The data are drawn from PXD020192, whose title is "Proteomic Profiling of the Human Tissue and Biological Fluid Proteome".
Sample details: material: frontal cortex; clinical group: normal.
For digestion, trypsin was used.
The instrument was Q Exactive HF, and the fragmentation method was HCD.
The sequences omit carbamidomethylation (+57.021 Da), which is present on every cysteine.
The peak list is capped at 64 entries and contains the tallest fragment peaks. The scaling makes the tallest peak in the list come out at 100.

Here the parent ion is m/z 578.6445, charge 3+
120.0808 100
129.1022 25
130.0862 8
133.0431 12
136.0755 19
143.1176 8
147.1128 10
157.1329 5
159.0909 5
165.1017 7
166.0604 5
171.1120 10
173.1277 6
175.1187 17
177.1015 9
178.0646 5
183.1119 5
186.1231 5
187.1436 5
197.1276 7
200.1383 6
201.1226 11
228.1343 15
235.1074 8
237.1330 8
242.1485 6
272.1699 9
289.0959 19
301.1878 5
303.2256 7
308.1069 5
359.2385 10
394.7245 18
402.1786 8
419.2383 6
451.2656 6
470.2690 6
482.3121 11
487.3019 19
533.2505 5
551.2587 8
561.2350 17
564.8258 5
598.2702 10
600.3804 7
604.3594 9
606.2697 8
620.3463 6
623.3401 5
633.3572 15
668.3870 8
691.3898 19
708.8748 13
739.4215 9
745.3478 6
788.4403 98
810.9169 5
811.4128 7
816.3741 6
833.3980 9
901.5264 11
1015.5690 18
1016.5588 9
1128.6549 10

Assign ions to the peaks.
y1 +R at 175.12; y2 +P at 272.17; y3 +F at 419.24; y5 +GK at 604.36; y6 +S at 691.39; y7 +P at 788.44; y7++ at 394.72; y8 +L at 901.53; y8++ at 451.27; y9 +N at 1015.57; y10 +L at 1128.65; y10++ at 564.83; y12++ +CQ at 708.87; y14++ +GF at 810.92; b2 +LG at 171.11; b5 +FCQ at 606.27; b7 +LN at 833.40; y11-NH3++ at 620.35; b7-NH3 at 816.37; a2 at 143.12; int. GK at 186.12; int. LN-CO at 200.14; int. LN at 228.13; int. QL at 242.15; int. CQ at 289.10; int. FC at 308.11; int. CQL at 402.18; imm(F) at 120.08; imm(C(cam)) at 133.04; y14++ M+1 at 811.41

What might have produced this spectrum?
LGFCQLNLPSGKFPR
Chance of being right: 99%

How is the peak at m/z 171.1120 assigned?
That's b2 at m/z 171.1120, in other words the first 2 residues (LG), charge 1+.

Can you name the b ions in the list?
b2, b5 and b7.

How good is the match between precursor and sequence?
The m/z calculates to 578.6434, so the error is +1.9 ppm.

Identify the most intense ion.
m/z 120.0808 corresponds to imm(F), i.e. the immonium ion of phenylalanine.